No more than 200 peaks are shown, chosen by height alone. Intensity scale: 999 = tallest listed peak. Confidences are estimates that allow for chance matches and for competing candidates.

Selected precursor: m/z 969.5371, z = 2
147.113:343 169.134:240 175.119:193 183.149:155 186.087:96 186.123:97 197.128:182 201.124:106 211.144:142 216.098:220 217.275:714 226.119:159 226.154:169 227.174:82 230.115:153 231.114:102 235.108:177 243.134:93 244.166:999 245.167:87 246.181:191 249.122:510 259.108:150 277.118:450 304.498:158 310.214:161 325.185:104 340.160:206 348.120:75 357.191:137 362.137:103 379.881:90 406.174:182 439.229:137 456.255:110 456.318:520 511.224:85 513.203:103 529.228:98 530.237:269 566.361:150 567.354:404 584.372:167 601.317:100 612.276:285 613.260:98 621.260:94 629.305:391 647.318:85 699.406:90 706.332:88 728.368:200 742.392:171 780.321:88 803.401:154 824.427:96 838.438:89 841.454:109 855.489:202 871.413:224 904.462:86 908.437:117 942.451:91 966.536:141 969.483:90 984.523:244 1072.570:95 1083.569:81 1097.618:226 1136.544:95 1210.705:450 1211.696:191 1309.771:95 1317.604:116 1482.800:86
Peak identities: {"147.113": "y1", "169.134": "a2", "197.128": "b2", "226.119": "internal PAG", "246.181": "y2", "310.214": "internal PIV", "325.185": "b4", "340.160": "internal PAGN", "439.229": "b5", "456.318": "y4", "530.237": "internal PAGNW[+3.9949]", "567.354": "y5-NH3", "584.372": "y5", "612.276": "b6-NH3", "629.305": "b6", "699.406": "y6", "728.368": "b7", "824.427": "b8-NH3", "841.454": "b8", "855.489": "y8", "966.536": "y9-H2O", "984.523": "y9", "1083.569": "b10", "1097.618": "y10", "1210.705": "y11", "1309.771": "y12", "1482.800": "y13-NH3"}
ID: VPAGNW[+3.9949]VLIEGVDQPIVK
Reliability: 90%
PTMs: oxidation to kynurenine on W6
Calculated monoisotopic mass: 1937.0622 Da
Share of listed intensity explained: 42%
Bond coverage: 13 of 17
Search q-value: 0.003
Protein match: 116 kDa U5 small nuclear ribonucleoprotein component (EFTUD2, Q15029)
Protein positions: 544-561
Species: Homo sapiens
Neutral mass: 1937.060 Da
Residues whose order the peaks leave open: V1-P2, A3-G4, G11-V12, P15-I16

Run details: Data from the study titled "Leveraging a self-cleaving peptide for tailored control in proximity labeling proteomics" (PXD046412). Organism(s): Homo sapiens. Recorded for this sample: material: cells; extract: streptavidin pull-down of biotinylated proteins. The peptides come from proteins digested with trypsin. Acquisition instrument: Q Exactive HF. The peak lists were processed by MaxQuant, which moves fragments of known charge to their 1+ m/z.